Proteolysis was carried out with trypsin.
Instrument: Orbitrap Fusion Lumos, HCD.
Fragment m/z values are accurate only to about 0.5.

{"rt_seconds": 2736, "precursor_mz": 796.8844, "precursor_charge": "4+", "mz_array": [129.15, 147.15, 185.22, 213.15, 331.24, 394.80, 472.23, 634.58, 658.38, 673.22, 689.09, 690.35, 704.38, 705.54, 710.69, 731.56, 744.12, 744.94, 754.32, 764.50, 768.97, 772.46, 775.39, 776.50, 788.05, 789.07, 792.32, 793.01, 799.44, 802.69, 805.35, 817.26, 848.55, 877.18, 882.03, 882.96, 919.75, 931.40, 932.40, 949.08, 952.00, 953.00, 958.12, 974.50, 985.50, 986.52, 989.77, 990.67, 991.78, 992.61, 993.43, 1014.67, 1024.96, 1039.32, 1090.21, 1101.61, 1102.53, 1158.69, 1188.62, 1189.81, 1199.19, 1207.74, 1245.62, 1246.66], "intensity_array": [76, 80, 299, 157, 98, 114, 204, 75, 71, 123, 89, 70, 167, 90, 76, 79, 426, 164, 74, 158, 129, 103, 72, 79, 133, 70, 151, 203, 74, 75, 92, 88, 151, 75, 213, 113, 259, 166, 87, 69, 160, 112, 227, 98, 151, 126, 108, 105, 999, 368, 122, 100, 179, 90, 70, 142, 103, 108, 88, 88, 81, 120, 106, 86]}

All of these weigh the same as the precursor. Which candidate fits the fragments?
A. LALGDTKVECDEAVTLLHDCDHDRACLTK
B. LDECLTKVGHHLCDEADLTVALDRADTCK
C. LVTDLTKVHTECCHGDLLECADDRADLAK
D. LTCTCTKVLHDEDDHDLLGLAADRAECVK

C, LVTDLTKVHTECCHGDLLECADDRADLAK. b and y ions with a match: 6 for A, 12 for B, 23 for C and 10 for D.

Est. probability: 99%
Fragment matches: y1-H2O at 129.15 | y1 at 147.15 | b2 at 213.15 | y3 at 331.24 | y7++ at 394.80 | y6 at 673.22 | b7-NH3 at 754.32 | y21+++ at 772.46 | y7 at 788.05 | y7 isotope at 789.07 | parent-H2O++++ at 792.32 | y15++ at 802.69 | y22+++ at 805.35 | b16++ at 877.18 | y9 or y18++ at 974.50 | b18++ or b27+++ at 989.77 | y27+++ at 991.78 | y19++ at 1039.32 | b22++ at 1199.19 | y22++ at 1207.74